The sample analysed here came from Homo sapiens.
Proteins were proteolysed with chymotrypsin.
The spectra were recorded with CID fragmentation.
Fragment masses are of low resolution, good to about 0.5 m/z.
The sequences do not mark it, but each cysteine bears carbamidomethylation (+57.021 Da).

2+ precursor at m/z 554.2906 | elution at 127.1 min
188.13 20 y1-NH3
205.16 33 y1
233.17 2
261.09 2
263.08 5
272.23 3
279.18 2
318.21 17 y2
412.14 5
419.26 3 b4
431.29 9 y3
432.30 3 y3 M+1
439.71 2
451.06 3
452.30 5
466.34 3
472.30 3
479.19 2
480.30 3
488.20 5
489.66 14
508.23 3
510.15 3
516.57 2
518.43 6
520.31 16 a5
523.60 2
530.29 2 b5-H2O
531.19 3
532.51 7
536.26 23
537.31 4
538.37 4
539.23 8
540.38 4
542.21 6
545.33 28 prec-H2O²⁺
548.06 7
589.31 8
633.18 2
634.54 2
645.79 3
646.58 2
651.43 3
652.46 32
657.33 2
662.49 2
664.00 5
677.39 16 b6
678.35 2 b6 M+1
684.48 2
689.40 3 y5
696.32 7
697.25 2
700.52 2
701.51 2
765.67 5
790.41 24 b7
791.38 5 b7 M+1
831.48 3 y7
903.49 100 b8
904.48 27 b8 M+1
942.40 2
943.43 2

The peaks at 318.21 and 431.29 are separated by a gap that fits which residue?
The gap is 113.08, which matches leucine or isoleucine (L/I), residue mass 113.08.

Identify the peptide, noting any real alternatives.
{"YIAAEEIIW": 0.99}

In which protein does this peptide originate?
Ceruloplasmin (CP, P00450), residues 375 to 383.